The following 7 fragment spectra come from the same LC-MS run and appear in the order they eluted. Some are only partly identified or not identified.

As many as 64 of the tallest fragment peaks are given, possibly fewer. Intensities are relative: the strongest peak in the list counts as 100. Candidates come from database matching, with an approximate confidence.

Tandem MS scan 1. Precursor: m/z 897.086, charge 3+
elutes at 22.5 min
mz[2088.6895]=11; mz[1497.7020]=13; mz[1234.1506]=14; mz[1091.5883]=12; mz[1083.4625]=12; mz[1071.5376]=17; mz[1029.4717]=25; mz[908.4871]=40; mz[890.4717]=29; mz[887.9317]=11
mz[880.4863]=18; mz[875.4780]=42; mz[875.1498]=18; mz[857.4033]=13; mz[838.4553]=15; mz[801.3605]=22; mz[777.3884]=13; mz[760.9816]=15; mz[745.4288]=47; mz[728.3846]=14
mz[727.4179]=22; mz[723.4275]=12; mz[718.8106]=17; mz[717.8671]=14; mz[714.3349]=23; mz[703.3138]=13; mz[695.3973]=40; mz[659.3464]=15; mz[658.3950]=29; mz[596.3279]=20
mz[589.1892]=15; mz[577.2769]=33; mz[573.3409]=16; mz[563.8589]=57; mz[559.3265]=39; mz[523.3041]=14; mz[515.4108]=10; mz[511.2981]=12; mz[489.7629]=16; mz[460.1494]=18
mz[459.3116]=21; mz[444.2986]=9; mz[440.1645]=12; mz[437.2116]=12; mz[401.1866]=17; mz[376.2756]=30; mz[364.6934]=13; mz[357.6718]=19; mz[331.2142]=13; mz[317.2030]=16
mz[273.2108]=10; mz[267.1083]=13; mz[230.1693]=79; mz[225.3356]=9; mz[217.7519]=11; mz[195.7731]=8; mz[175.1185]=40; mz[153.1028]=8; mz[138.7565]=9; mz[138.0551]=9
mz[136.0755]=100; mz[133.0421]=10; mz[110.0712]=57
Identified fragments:
* 175.1185 = y(1)
* 577.2769 = y(5)
* 714.3349 = y(6)
* 357.6718 = y(6)²⁺
* 801.3605 = y(7)
* 401.1866 = y(7)²⁺
* 1029.4717 = y(9)
* 317.2030 = b(1)
* 559.3265 = b(3)
* 658.3950 = b(4)
* 745.4288 = b(5)
* 908.4871 = b(6)
* 1071.5376 = b(7)
* 727.4179 = b(5)-H2O
* 890.4717 = b(6)-H2O
* 110.0712 = imm H
* 136.0755 = imm Y
* 230.1693 = whole tag
Ranking:
1) [TMT6plex]-SLEVSYYSN[Deamidated]GGNSADLSHGVMDR with an M+1 precursor 0.75
2) [TMT6plex]-SLEVSYYSNGGN[Deamidated]SADLSHGVMDR with an M+1 precursor 0.10

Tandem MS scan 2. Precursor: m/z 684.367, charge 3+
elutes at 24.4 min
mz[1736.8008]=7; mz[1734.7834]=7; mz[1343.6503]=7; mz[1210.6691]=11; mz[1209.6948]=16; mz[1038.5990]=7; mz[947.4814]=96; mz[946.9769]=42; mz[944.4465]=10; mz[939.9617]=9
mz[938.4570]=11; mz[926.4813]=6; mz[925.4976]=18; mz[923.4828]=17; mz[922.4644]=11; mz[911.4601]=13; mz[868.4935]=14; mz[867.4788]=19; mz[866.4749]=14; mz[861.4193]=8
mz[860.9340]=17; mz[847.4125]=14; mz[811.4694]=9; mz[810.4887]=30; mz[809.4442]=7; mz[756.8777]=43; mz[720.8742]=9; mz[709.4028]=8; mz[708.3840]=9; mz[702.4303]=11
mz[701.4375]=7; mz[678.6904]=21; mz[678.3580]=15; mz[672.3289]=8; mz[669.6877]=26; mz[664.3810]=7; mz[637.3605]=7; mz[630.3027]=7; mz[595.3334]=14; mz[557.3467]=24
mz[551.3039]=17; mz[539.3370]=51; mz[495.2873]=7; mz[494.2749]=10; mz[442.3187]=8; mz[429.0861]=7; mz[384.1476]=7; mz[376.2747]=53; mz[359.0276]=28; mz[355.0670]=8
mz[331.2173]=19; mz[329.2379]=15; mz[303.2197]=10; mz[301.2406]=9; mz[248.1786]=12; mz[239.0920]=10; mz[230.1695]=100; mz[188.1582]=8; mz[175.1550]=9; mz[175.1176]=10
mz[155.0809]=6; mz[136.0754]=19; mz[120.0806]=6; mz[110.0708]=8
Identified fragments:
* 376.2747 = y(1)
* 539.3370 = y(2)
* 847.4125 = y(5)
* 944.4465 = y(6)
* 1343.6503 = y(10)
* 672.3289 = y(10)²⁺
* 860.9340 = y(13)²⁺
* 331.2173 = b(1)
* 494.2749 = b(2)
* 595.3334 = b(3)
* 809.4442 = b(5)
* 866.4749 = b(6)
* 303.2197 = a(1)
* 678.3580 = p-H2O³⁺
* 678.6904 = p-NH3³⁺
* 136.0754 = imm Y
* 230.1695 = whole tag
Ranking:
1) [TMT6plex]-TYTITGLQPGNDYK[TMT6plex] with a sodium ion in place of a proton (+21.982 Da) (unlocalised) 0.90

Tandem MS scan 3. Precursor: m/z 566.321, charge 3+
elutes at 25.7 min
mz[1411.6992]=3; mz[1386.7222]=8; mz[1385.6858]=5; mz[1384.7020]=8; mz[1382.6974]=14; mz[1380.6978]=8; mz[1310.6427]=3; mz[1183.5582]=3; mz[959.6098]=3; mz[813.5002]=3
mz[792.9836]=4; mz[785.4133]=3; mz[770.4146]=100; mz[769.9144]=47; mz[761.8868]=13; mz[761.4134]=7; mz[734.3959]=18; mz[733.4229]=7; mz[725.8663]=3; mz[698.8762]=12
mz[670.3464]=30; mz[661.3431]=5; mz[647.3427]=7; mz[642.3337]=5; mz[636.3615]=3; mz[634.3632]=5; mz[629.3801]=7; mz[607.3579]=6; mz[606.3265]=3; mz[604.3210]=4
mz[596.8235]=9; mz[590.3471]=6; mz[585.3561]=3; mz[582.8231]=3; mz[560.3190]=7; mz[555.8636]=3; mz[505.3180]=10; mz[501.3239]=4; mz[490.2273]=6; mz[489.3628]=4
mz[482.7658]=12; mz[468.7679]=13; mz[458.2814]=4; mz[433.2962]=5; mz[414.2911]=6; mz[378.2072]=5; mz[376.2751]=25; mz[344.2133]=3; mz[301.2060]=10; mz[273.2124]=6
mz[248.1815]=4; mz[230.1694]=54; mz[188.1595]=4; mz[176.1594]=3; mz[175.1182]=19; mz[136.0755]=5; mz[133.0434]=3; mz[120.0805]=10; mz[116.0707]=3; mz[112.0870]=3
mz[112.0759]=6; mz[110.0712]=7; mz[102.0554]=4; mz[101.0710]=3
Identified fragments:
* 376.2751 = y(1)
* 505.3180 = y(2)
* 634.3632 = y(3)
* 733.4229 = y(4)
* 642.3337 = y(9)²⁺
* 698.8762 = y(10)²⁺
* 301.2060 = b(1)
* 414.2911 = b(2)
* 501.3239 = b(3)
* 629.3801 = b(4)
* 813.5002 = b(6)
* 273.2124 = a(1)
* 560.3190 = p-H2O³⁺
* 101.0710 = imm Q
* 102.0554 = imm E
* 230.1694 = whole tag
Ranking:
1) [TMT6plex]-ALSQLAEVEEK[TMT6plex] plus a sodium ion in place of a proton (+21.982 Da), site not determined 0.90

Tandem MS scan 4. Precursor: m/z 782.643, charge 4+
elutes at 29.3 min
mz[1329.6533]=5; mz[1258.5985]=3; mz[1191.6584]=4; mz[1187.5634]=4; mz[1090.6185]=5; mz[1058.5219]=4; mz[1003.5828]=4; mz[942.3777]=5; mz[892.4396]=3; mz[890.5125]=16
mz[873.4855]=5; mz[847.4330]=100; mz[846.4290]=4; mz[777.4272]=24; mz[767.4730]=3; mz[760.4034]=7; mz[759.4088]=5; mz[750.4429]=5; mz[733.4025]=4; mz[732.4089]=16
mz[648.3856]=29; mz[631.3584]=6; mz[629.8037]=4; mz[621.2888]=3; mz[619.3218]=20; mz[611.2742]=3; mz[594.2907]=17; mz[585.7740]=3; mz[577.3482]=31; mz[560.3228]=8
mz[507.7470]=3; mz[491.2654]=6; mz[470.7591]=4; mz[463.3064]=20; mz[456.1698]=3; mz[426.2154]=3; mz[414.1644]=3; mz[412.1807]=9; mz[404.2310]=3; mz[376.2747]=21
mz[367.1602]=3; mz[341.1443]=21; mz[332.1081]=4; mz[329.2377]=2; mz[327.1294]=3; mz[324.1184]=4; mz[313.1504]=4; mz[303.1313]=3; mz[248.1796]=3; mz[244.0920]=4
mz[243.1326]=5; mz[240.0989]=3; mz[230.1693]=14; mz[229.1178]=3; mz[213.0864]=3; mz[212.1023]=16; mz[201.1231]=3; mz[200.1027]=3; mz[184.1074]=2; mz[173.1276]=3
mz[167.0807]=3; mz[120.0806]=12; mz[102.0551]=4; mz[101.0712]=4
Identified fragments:
* 376.2747 = y(1)
* 463.3064 = y(2)
* 577.3482 = y(3)
* 648.3856 = y(4)
* 777.4272 = y(5)
* 890.5125 = y(6)
* 1003.5828 = y(7)
* 1090.6185 = y(8)
* 1191.6584 = y(9)
* 404.2310 = b(2)
* 491.2654 = b(3)
* 619.3218 = b(4)
* 732.4089 = b(5)
* 847.4330 = b(6)
* 1058.5219 = b(8)
* 1187.5634 = b(9)
* 1258.5985 = b(10)
* 1329.6533 = b(11)
* 560.3228 = y(3)-NH3
* 631.3584 = y(4)-NH3
* 759.4088 = y(5)-H2O
* 760.4034 = y(5)-NH3
* 873.4855 = y(6)-NH3
* 173.1276 = internal SL-CO
* 184.1074 = internal PN-CO
* 200.1027 = internal AQ
* 201.1231 = internal SL
* 212.1023 = internal PN
* 213.0864 = internal DP
* 229.1178 = internal LD
* 243.1326 = internal LE
* 244.0920 = internal NE
* 303.1313 = internal SSQ
* 327.1294 = internal DPN
* 332.1081 = internal SED
* 341.1443 = internal PNE
* 412.1807 = internal PNEA
* 456.1698 = internal DPNE
* 611.2742 = internal PNEAAQ
* 101.0712 = imm Q
* 102.0551 = imm E
* 120.0806 = imm F
* 230.1693 = whole tag
Ranking:
1) [TMT6plex]-SSSQLDPNEAAQSEDFTSLLEANSK[TMT6plex] with an M+1 precursor 0.99
Calculated monoisotopic mass: 3125.5406 Da
Residues the ladder does not order: S1-S2, P7-N8, Q12-F16

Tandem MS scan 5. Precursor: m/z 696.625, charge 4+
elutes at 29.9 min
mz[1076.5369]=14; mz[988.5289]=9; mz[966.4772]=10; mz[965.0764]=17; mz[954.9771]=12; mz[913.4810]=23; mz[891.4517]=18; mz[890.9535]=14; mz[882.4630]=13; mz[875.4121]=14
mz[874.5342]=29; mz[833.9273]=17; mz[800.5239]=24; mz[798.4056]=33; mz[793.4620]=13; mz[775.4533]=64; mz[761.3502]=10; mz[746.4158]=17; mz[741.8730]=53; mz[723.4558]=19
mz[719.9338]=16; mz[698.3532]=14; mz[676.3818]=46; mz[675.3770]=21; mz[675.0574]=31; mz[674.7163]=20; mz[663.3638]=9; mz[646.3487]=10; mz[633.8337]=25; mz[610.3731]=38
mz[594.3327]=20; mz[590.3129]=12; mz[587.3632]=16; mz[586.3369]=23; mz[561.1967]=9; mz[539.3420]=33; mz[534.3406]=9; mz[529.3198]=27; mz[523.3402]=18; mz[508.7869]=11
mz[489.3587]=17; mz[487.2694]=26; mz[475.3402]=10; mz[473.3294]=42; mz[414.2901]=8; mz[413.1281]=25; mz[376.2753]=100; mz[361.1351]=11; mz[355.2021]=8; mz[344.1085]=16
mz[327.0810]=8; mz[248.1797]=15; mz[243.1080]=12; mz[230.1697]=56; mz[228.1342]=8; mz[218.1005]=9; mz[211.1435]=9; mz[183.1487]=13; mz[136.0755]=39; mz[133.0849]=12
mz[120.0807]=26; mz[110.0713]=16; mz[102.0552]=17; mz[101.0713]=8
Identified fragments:
* 376.2753 = y(1)
* 534.3406 = y(3)
* 746.4158 = y(5)
* 508.7869 = y(8)²⁺
* 590.3129 = y(9)²⁺
* 633.8337 = y(10)²⁺
* 698.3532 = y(11)²⁺
* 741.8730 = y(12)²⁺
* 798.4056 = y(13)²⁺
* 833.9273 = y(14)²⁺
* 890.9535 = y(15)²⁺
* 954.9771 = y(16)²⁺
* 414.2901 = b(2)
* 529.3198 = b(3)
* 676.3818 = b(4)
* 775.4533 = b(5)
* 874.5342 = b(6)
* 228.1342 = internal VQ
* 243.1080 = internal QN
* 101.0713 = imm Q
* 102.0552 = imm E
* 120.0807 = imm F
* 136.0755 = imm Y
* 230.1697 = whole tag
* 891.4517 = y(15)²⁺ M+1
Ranking:
1) [TMT6plex]-AIDFVVQNALSESYGGRPDASK[TMT6plex] with an M+1 precursor 0.99
Calculated monoisotopic mass: 2781.4703 Da
Residues the ladder does not order: A1-I2, G15-R17, P18-D19, A20-S21

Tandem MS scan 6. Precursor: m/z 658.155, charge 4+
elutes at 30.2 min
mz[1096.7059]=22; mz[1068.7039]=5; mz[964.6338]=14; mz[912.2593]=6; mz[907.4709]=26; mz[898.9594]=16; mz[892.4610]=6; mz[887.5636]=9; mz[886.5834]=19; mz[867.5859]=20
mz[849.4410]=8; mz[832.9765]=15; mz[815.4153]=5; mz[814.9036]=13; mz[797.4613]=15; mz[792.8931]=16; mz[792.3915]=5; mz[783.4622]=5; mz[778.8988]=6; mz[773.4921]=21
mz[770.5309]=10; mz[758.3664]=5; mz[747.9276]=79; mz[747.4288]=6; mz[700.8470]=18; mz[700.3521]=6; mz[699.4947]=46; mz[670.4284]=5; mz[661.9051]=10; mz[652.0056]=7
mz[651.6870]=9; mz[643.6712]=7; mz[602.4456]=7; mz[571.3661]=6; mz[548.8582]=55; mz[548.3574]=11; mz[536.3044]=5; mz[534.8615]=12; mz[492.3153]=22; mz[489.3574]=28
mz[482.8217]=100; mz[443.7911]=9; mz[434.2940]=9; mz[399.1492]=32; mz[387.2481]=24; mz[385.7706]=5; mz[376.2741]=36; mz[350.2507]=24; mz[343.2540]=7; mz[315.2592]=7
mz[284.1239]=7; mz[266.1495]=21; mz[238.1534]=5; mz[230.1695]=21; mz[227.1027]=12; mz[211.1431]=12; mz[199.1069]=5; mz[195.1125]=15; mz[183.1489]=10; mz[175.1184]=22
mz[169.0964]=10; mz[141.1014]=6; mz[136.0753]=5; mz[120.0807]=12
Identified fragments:
* 376.2741 = y(1)
* 489.3574 = y(2)
* 602.4456 = y(3)
* 699.4947 = y(4)
* 350.2507 = y(4)²⁺
* 770.5309 = y(5)
* 385.7706 = y(5)²⁺
* 867.5859 = y(6)
* 434.2940 = y(6)²⁺
* 964.6338 = y(7)
* 482.8217 = y(7)²⁺
* 773.4921 = b(3)
* 387.2481 = b(3)²⁺
* 886.5834 = b(4)
* 443.7911 = b(4)²⁺
* 492.3153 = b(5)²⁺
* 1096.7059 = b(6)
* 548.8582 = b(6)²⁺
* 661.9051 = b(8)²⁺
* 747.9276 = b(10)²⁺
* 797.4613 = b(11)²⁺
* 832.9765 = b(12)²⁺
* 141.1014 = internal AP-CO
* 169.0964 = internal AP
* 183.1489 = internal IP-CO
* 195.1125 = internal PP
* 199.1069 = internal PE-CO
* 211.1431 = internal IP
* 227.1027 = internal PE
* 266.1495 = internal APP
* 284.1239 = internal PEG
* 399.1492 = internal PEGD
* 230.1695 = whole tag
Ranking:
1) [TMT6plex]-K[TMT6plex]ADIPLPEGDVAPPAPLLK[TMT6plex] with an M+1 precursor 0.99
Calculated monoisotopic mass: 2627.5871 Da
Residues the ladder does not order: K1-D3, P7-E8, G9-D10

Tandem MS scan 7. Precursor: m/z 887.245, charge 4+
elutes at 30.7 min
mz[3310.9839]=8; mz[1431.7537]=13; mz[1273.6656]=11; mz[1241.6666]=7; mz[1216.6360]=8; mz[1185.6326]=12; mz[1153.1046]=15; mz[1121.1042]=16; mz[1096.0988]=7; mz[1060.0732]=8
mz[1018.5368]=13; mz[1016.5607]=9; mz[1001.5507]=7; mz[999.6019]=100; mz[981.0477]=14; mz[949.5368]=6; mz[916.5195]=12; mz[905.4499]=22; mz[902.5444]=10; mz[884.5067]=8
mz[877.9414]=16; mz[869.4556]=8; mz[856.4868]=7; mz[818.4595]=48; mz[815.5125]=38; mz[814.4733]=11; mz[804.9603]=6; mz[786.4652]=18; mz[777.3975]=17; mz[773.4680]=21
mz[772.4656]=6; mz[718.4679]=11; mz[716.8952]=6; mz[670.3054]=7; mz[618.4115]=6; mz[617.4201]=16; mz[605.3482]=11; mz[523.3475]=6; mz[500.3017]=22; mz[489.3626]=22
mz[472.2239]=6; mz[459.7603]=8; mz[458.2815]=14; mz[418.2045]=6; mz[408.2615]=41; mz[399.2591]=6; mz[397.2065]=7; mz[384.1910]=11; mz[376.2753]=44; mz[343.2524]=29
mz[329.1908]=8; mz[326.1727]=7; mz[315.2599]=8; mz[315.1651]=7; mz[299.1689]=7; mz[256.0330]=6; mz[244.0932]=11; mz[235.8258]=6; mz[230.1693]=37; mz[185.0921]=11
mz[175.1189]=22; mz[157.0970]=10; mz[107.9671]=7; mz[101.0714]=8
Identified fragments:
* 376.2753 = y(1)
* 489.3626 = y(2)
* 617.4201 = y(3)
* 718.4679 = y(4)
* 815.5125 = y(5)
* 408.2615 = y(5)²⁺
* 902.5444 = y(6)
* 999.6019 = y(7)
* 500.3017 = y(7)²⁺
* 458.2815 = b(2)
* 605.3482 = b(3)
* 777.3975 = b(5)
* 905.4499 = b(6)
* 1018.5368 = b(7)
* 818.4595 = b(10)²⁺
* 916.5195 = b(12)²⁺
* 981.0477 = b(13)²⁺
* 1016.5607 = b(14)²⁺
* 1060.0732 = b(15)²⁺
* 1153.1046 = b(17)²⁺
* 1273.6656 = b(19)²⁺
* 399.2591 = y(5)-H2O²⁺
* 157.0970 = internal PS-CO
* 185.0921 = internal PS
* 244.0932 = internal DQ
* 326.1727 = internal PVE
* 397.2065 = internal PVEA
* 101.0714 = imm Q
* 230.1693 = whole tag
Ranking:
1) [TMT6plex]-EVFGDQLLM[Oxidation]K[TMT6plex]PVEASADQLPSPTQLK[TMT6plex] with an M+1 precursor 0.99
Calculated monoisotopic mass: 3543.9467 Da
Residues the ladder does not order: E1-V2, G4-D5, L8-K10, P11-V12, A16-D17, Q18-L19

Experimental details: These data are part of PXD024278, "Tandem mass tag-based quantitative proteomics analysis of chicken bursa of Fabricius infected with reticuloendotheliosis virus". The biological material was derived from Gallus gallus. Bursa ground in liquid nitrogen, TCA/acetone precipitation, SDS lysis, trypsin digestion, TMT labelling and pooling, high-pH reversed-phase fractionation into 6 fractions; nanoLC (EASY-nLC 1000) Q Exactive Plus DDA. Sample details: strain: specific-pathogen-free chicken; material: bursa of Fabricius; fraction: 5. Enzyme used for proteolysis: trypsin. Instrument = Q Exactive Plus; fragmentation = HCD.